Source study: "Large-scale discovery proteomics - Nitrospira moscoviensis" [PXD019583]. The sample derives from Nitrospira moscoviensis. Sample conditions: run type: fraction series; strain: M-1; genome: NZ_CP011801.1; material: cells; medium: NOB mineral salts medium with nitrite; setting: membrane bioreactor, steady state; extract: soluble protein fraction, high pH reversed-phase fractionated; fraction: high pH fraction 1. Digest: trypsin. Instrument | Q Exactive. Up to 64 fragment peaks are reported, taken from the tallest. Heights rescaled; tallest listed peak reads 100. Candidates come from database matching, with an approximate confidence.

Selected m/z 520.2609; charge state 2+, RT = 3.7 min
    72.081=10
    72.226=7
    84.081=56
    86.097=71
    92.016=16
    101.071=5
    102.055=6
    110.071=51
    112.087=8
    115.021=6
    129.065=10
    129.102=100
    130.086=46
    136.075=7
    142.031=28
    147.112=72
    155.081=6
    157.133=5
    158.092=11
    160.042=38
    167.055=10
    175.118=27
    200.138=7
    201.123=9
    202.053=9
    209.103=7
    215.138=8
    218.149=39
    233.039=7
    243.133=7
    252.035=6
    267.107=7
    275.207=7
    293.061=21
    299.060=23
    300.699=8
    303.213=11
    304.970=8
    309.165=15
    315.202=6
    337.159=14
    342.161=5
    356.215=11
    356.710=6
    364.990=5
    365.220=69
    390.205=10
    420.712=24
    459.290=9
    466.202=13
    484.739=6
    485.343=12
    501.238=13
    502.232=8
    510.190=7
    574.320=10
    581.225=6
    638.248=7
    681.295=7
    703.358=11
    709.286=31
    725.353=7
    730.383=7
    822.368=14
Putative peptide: AGAHEN[Deamidated]GALAK
ID confidence: confident
Modified residues: deamidation on N6 | Molecular formula: C43H70N14O16 | Calculated monoisotopic mass: 1038.5094 Da | Error: -2.1 ppm | Intensity explained: 59% | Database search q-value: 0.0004 | From protein: Putative Transcriptional regulator, Crp/Fnr family (NITMOv2_3277, A0A0K2GFD1) | Protein's organism: Nitrospira moscoviensis | Measured neutral mass: 1038.507 Da
Assignments:
    72.081=10 <unassigned>
    72.226=7 <unassigned>
    84.081=56 <imm K-NH3>
    86.097=71 <imm L/I>
    92.016=16 <unassigned>
    101.071=5 <a2>
    102.055=6 <imm E>
    110.071=51 <imm H>
    112.087=8 <unassigned>
    115.021=6 <unassigned>
    129.065=10 <b2>
    129.102=100 <y1-H2O>
    130.086=46 <y1-NH3>
    136.075=7 <unassigned>
    142.031=28 <unassigned>
    147.112=72 <y1>
    155.081=6 <unassigned>
    157.133=5 <unassigned>
    158.092=11 <unassigned>
    160.042=38 <unassigned>
    167.055=10 <unassigned>
    175.118=27 <unassigned>
    200.138=7 <y2-H2O>
    201.123=9 <y2-NH3>
    202.053=9 <unassigned>
    209.103=7 <internal-AH>
    215.138=8 <unassigned>
    218.149=39 <y2>
    233.039=7 <unassigned>
    243.133=7 <unassigned>
    252.035=6 <unassigned>
    267.107=7 <internal-HE>
    275.207=7 <unassigned>
    293.061=21 <unassigned>
    299.060=23 <unassigned>
    300.699=8 <unassigned>
    303.213=11 <unassigned>
    304.970=8 <unassigned>
    309.165=15 <a4>
    315.202=6 <unassigned>
    337.159=14 <b4>
    342.161=5 <unassigned>
    356.215=11 <unassigned>
    356.710=6 <unassigned>
    364.990=5 <unassigned>
    365.220=69 <unassigned>
    390.205=10 <unassigned>
    420.712=24 <y8++>
    459.290=9 <y5>
    466.202=13 <b5>
    484.739=6 <y10++>
    485.343=12 <unassigned>
    501.238=13 <unassigned>
    502.232=8 <unassigned>
    510.190=7 <unassigned>
    574.320=10 <y6>
    581.225=6 <b6>
    638.248=7 <b7>
    681.295=7 <a8>
    703.358=11 <y7>
    709.286=31 <b8>
    725.353=7 <unassigned>
    730.383=7 <unassigned>
    822.368=14 <b9>